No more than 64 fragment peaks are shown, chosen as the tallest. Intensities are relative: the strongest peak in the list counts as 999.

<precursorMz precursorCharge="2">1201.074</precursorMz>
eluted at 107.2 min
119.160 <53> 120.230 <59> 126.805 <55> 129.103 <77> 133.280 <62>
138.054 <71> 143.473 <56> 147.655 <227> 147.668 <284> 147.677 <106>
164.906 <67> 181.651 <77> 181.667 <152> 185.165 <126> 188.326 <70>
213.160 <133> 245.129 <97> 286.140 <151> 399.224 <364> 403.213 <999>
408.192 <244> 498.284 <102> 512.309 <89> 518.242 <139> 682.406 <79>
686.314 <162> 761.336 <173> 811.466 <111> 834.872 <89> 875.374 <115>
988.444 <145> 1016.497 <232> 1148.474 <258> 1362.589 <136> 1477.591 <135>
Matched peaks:
185.165	a2
213.160	b2
286.140	int(VEG)
399.224	b4
403.213	y3
498.284	b5
518.242	y4
682.406	b7
761.336	y7
811.466	b8
875.374	y8
988.444	y9
1148.474	y10
1362.589	y12
1477.591	y13
Peptide call: LVEGVLAEIDDVC(+57.02)LNGADDPMR
Certainty: very high
Competing matches: none close
PTMs: carbamidomethylation on C13 | Molecular formula: C100H165N27O37S2 | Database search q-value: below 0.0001 | From protein: IscS-like cysteine desulfurase (iscS, P9WQ71) | Observed mass: 2400.133 Da | Order taken from the database: L1-V2, E3-G4, L6-A7, D11-V12, G16-D18, P20-R22

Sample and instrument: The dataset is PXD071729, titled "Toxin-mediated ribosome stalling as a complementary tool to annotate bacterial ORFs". The biological material was derived from Mycobacterium tuberculosis H37Rv. The proteins underwent trypsin digestion. The instrument was Orbitrap Eclipse.